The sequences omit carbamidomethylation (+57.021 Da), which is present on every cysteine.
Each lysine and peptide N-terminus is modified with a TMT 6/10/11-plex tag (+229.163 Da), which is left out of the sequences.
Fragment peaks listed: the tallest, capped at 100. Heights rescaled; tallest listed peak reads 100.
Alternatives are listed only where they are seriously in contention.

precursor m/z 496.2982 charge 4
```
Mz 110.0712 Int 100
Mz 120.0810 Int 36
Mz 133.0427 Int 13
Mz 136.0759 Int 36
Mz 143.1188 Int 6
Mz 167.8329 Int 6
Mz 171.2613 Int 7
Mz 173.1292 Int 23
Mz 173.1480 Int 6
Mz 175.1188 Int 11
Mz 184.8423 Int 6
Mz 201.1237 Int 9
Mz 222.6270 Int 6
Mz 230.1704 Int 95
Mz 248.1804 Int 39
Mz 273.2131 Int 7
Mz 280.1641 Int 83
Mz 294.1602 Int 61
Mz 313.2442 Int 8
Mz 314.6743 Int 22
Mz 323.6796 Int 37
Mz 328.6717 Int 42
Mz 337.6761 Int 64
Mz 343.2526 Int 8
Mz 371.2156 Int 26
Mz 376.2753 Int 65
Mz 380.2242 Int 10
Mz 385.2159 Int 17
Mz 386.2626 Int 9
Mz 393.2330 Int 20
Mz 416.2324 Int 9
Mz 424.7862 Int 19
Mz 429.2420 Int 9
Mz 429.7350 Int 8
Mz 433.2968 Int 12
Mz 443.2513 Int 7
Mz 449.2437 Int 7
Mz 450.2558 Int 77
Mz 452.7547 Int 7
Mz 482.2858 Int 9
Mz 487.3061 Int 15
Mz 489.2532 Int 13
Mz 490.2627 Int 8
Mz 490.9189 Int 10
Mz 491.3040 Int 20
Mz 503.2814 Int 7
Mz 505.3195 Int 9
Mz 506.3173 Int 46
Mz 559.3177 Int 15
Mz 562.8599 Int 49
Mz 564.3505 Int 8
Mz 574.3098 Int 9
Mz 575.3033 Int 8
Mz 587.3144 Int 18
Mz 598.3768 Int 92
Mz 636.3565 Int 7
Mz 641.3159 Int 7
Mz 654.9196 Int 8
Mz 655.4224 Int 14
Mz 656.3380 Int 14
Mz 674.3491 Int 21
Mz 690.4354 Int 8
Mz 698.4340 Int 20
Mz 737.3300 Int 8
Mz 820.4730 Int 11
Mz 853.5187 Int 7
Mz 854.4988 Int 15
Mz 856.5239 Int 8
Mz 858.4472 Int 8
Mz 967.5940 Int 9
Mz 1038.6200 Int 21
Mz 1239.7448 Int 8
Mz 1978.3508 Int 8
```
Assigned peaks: 376.28: y1; 491.30: y2; 424.79: y3(2+); 506.32: y4(2+); 562.86: y5(2+); 598.38: y6(2+); 654.92: y7(2+); 698.43: y8(2+); 393.23: b1; 450.26: b2; 587.31: b3; 294.16: b3(2+); 674.35: b4; 337.68: b4(2+); 429.74: b6(2+); 656.34: b4-18; 328.67: b4-18(2+); 385.22: b5-18(2+); 559.32: a3; 173.13: internal-SL-28; 201.12: internal-SL; 636.36: internal-YKD; 110.07: immonium H; 136.08: immonium Y; 230.17: whole tag
Possible identities:
  YGHSLALYKDK - high, 99%
Mods: only the fixed ones
Bond coverage: 10 of 10
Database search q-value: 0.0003
Protein match: Attractin (ATRN, O75882)
Organism: Homo sapiens
Observed mass: 1981.164 Da

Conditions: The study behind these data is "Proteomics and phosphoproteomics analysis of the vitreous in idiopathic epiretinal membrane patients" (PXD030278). The sample originates from Homo sapiens. Recorded for this sample: material: vitreous humor. Enzymatic digestion was performed using trypsin. The fragmentation method was HCD, and the measurements were made on Orbitrap Exploris 480.